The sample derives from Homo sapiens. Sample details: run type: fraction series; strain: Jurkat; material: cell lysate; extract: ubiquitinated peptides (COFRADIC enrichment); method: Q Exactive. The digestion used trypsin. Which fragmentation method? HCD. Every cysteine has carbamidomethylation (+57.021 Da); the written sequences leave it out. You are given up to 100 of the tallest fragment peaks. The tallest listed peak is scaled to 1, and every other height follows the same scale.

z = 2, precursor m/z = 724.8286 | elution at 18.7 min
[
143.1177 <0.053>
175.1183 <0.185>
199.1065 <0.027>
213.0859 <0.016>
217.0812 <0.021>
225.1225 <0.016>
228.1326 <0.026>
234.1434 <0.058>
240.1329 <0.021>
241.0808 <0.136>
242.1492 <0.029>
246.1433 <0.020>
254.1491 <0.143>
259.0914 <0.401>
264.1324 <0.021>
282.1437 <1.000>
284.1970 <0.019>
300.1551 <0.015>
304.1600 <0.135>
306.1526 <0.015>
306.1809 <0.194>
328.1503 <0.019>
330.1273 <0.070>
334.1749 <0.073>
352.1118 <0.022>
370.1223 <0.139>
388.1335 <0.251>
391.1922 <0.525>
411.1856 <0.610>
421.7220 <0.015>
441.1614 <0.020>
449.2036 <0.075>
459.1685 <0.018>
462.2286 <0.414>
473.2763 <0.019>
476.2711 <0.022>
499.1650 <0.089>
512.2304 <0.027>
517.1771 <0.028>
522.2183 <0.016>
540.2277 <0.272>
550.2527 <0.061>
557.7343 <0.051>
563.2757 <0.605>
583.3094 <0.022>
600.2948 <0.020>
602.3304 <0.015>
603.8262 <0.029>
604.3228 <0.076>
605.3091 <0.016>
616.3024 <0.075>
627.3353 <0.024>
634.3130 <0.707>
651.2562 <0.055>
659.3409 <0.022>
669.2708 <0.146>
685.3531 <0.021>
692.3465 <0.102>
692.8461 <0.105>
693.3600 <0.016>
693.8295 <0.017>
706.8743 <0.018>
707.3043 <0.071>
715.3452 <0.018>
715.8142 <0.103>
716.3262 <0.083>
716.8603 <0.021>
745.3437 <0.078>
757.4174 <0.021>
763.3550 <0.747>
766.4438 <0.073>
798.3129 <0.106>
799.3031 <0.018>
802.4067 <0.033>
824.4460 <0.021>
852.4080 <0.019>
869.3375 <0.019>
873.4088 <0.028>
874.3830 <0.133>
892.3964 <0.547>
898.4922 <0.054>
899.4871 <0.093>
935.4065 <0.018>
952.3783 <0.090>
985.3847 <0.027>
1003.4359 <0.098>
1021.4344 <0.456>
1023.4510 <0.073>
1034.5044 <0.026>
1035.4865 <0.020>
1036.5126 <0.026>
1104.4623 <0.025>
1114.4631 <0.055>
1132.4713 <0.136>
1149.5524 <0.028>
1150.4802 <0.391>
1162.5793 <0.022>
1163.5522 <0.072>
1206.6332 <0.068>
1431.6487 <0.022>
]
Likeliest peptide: (ac)-QKEEEEATASER (0.55); QK(ac)EEEEATASER (0.45)
Protein: G patch domain-containing protein 4 (GPATCH4, Q5T3I0)
Species: Homo sapiens
Precursor neutral mass: 1447.643 Da
Assignments, assuming the first:
175.1183  y1
217.0812  internal SE
241.0808  internal EE-H2O
259.0914  internal EE
282.1437  b2-NH3
304.1600  y2
330.1273  internal EEA
370.1223  internal EEE-H2O
388.1335  internal EEE
391.1922  y3
411.1856  b3-NH3
459.1685  internal EEEA
462.2286  y4
517.1771  internal EEEE
540.2277  b4-NH3
563.2757  y5
616.3024  y6-H2O
634.3130  y6
669.2708  b5-NH3
715.8142  prec-H2O++
745.3437  y7-H2O
763.3550  y7
798.3129  b6-NH3
874.3830  y8-H2O
892.3964  y8
1003.4359  y9-H2O
1021.4344  y9
1132.4713  y10-H2O
1150.4802  y10